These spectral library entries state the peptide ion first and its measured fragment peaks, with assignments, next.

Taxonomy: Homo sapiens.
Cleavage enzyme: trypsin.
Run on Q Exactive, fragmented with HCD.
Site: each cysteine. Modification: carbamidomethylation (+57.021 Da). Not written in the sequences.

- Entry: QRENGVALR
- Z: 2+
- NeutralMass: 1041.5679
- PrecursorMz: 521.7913
m/z | Abundance | ion
---: | ---: | ---:
101.107 | 3 | 
104.053 | 11 | 
110.071 | 6 | 
112.087 | 7 | Imm-R-NH3
115.087 | 3 | 
129.102 | 44 | 
130.086 | 10 | 
130.444 | 3 | 
136.075 | 13 | 
147.113 | 24 | 
158.092 | 9 | y1-NH3
175.119 | 52 | y1
181.097 | 7 | 
208.660 | 3 | 
209.092 | 5 | 
226.118 | 9 | 
233.095 | 14 | 
233.131 | 3 | 
244.129 | 13 | 
245.112 | 6 | 
251.113 | 3 | 
261.090 | 16 | 
262.139 | 100 | 
268.140 | 8 | b2-NH3
271.176 | 9 | y2-NH3
285.166 | 2 | b2
288.202 | 3 | y2
292.129 | 3 | 
303.879 | 5 | 
337.149 | 3 | 
342.213 | 7 | y3-NH3
359.239 | 9 | y3
373.171 | 14 | 
376.116 | 16 | 
391.182 | 16 | 
457.759 | 3 | y8(2+)
499.298 | 9 | 
504.209 | 3 | 
504.271 | 24 | 
512.327 | 2 | 
512.784 | 87 | parent-H2O(2+)
513.280 | 60 | parent-NH3(2+)
515.330 | 8 | y5
585.274 | 6 | b5
612.345 | 3 | y6-NH3
628.395 | 5 | 
629.371 | 12 | y6
656.348 | 3 | a6
684.336 | 11 | b6
698.428 | 3 | 
699.431 | 9 | 
727.382 | 5 | a7
734.358 | 3 | 
738.351 | 2 | b7-NH3
755.377 | 22 | b7
758.413 | 21 | y7
781.310 | 3 | 
811.509 | 2 | 
812.516 | 15 | 
840.467 | 16 | a8
868.462 | 18 | b8
886.479 | 3 | 
897.487 | 2 | y8-NH3
913.563 | 13 | 
Assignment confidence: high